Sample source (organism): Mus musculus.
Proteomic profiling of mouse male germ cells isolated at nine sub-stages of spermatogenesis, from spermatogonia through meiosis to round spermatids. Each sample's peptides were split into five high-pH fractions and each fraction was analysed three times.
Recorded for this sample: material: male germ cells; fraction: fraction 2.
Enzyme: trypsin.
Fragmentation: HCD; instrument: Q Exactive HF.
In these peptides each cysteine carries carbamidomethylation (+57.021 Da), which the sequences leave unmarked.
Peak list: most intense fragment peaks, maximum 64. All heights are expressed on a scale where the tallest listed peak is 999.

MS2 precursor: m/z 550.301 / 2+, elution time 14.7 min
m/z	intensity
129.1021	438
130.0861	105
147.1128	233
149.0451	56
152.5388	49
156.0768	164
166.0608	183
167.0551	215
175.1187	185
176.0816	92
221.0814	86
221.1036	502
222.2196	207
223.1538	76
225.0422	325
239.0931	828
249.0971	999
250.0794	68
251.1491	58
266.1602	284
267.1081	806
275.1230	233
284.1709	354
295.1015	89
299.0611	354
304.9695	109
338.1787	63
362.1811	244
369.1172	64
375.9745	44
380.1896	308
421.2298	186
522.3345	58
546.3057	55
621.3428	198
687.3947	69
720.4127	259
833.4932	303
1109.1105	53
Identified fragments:
m/z 147.11: y1+ +K
m/z 284.17: y2+ +H
m/z 421.23: y3+ +H
m/z 621.34: y5+ +SL
m/z 720.41: y6+ +V
m/z 833.49: y7+ +L
m/z 267.11: b2+ +EH
m/z 380.19: b3+ +L
m/z 129.10: y1-H2O+
m/z 130.09: y1-NH3+
m/z 266.16: y2-H2O+
m/z 249.10: b2-H2O+
m/z 362.18: b3-H2O+
m/z 223.15: int(HL-CO)
m/z 251.15: int(HL)
m/z 275.12: int(HH)
m/z 338.18: int(SLH)
First choice: EHLVSLHHK, near certain
Mods: none; Molecular formula: C49H78N16O13; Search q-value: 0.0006; Source protein: Zinc finger FYVE domain-containing protein 26 (Zfyve26, Q5DU37); Residues: 1565-1573; Species: Mus musculus; Observed mass: 1098.587 Da; Order not fixed by the main ion series: E1-H2, S5-L6